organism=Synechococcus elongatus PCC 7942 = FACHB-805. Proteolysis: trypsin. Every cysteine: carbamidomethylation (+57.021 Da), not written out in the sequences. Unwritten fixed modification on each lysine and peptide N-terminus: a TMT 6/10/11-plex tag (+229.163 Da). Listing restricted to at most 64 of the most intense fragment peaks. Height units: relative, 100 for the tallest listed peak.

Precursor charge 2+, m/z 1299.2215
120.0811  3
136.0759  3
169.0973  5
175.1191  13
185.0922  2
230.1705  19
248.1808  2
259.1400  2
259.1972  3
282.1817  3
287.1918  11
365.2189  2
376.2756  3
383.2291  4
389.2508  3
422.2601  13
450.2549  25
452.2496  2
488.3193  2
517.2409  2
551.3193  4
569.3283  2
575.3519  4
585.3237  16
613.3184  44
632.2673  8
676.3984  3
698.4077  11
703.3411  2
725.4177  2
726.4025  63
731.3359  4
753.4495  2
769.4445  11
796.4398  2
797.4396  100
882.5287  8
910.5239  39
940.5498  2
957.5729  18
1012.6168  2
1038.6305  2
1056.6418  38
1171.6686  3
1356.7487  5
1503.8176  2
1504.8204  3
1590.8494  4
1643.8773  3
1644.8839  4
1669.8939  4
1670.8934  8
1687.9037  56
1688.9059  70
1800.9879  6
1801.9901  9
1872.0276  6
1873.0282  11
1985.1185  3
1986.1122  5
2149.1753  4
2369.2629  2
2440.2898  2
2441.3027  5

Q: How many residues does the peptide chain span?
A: Number of residues: 22.

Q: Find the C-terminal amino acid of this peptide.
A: It is arginine (R).

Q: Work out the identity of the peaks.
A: y1 +R (175.1191), y3 +LT (389.2508), y4 +V (488.3193), y5 +S (575.3519), y6 +T (676.3984), y9 +PAL (957.5729), y10 +V (1056.6418), y11 +D (1171.6686), y13 +GQ (1356.7487), y14 +F (1503.8176), y15 +S (1590.8494), y16 +P (1687.9037), y17 +I (1800.9879), y18 +A (1872.0276), y19 +L (1985.1185), b1 +G (287.1918), b2 +Y (450.2549), b3 +Y (613.3184), b4 +L (726.4025), b5 +A (797.4396), b6 +I (910.5239), y2-NH3 (259.1400), y9-NH3 (940.5498), y10-H2O (1038.6305), y16-H2O (1669.8939), a1 (259.1972), a2 (422.2601), a3 (585.3237), a4 (698.4077), a5 (769.4445), a6 (882.5287), int. PA (169.0973), int. PS (185.0922), int. AIP (282.1817), int. PALT (383.2291), int. PSFGQ (517.2409), int. PALTSV (569.3283), int. PSFGQD (632.2673), Imm-F (120.0811), Imm-Y (136.0759), whole tag (230.1705), y14 isotope (1504.8204), y16-H2O isotope (1670.8934), y16 isotope (1688.9059), y17 isotope (1801.9901), y18 isotope (1873.0282), y19 isotope (1986.1122)

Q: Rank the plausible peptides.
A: GYYLAIPSFGQDVPALTSVLTR
How sure: secure
Also possible: nothing close

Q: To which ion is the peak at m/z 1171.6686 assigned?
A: m/z 1171.6686 = y11; the last 11 residues (DVPALTSVLTR), charge 1+.